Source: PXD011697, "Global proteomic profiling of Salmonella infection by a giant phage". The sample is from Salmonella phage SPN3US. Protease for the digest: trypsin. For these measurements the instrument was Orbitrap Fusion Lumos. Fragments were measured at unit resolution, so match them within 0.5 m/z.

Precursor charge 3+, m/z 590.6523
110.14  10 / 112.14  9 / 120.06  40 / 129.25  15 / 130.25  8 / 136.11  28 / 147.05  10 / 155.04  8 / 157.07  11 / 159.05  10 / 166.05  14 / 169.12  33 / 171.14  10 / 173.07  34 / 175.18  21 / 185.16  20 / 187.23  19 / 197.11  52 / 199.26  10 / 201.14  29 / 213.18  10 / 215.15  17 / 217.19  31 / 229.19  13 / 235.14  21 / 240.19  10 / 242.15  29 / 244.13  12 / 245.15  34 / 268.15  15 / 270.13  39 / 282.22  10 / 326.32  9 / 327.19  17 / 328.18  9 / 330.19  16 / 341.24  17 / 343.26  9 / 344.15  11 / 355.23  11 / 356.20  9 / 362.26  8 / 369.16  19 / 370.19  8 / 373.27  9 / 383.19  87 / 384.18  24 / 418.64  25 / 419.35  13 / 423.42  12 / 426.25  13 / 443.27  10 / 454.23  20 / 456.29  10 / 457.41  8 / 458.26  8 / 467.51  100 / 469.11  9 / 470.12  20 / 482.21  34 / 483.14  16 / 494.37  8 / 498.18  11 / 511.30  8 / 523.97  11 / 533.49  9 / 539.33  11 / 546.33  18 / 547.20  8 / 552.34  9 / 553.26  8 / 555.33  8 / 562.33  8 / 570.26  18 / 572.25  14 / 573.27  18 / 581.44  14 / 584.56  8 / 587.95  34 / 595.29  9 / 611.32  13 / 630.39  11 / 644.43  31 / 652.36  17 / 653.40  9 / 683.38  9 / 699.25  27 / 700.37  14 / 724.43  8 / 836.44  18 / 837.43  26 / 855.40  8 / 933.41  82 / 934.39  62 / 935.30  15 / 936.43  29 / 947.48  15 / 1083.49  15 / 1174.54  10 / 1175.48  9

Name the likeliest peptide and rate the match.
VSVKASDVFLAVESYR
Probability correct: 99%

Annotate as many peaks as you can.
Imm-F 120.06
Imm-Y 136.11
y1-H2O 157.07
a2 159.05
b2-H2O 169.12
y1 175.18
b2 187.23
b3-H2O 268.15
b7^2+ 344.15
b9^2+ 467.51
b10^2+ 523.97
b6-NH3 555.33
b6 572.25
y6 724.43
y7 837.43
b9 933.41
b9 isotope 934.39
y9 1083.49

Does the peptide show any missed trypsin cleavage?
1 altogether: after K4.

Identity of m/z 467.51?
m/z 467.51 is identified as b9^2+, representing the first 9 residues (VSVKASDVF), charge 2+.